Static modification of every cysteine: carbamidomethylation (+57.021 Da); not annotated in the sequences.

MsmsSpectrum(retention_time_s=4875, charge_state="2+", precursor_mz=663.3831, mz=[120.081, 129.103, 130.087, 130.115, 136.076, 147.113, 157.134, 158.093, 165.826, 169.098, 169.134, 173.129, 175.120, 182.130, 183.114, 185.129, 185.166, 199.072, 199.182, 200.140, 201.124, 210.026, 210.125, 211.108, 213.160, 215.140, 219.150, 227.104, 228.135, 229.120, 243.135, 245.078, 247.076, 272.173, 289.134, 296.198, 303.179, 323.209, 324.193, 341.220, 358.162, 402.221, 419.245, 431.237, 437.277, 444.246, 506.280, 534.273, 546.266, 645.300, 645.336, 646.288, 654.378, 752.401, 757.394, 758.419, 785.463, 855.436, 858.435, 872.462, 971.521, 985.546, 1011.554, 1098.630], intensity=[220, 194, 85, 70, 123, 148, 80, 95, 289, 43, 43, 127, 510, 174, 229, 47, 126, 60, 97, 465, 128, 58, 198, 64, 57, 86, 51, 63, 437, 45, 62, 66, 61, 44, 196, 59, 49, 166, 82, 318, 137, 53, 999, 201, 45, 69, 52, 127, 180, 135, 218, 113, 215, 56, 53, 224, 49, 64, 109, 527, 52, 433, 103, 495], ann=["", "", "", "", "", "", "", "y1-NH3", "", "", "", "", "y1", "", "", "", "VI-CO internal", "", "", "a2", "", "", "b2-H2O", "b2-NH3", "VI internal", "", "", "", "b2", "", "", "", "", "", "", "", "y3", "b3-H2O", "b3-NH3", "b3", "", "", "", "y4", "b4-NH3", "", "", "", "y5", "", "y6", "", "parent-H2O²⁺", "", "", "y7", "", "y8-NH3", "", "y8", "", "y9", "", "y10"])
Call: QVIINLVDQAGR (confidence 99%)
Modified residues: none | Calculated monoisotopic mass: 1324.7463 Da | Error: +4.0 ppm | Matched intensity: 51% | Backbone bonds with an ion: 9 of 11 | From protein: Phosphatidylinositide phosphatase SAC2 (INPP5F, Q9Y2H2) | Protein positions: 372-383 | Taxon: Homo sapiens | Neutral mass: 1324.752 Da

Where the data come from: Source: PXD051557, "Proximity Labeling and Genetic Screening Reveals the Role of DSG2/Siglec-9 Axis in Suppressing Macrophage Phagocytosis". Sample: Homo sapiens. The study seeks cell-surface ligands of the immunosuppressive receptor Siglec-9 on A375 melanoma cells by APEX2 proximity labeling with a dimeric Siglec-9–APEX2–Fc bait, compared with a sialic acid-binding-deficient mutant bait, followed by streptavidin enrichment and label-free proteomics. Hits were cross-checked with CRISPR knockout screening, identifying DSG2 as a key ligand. Sample details: strain: A375 melanoma cell line; material: cells; extract: streptavidin enrichment of biotinylated proteins. Peptides were generated by digestion with trypsin. For these measurements the instrument was Q Exactive and fragmentation was done by HCD.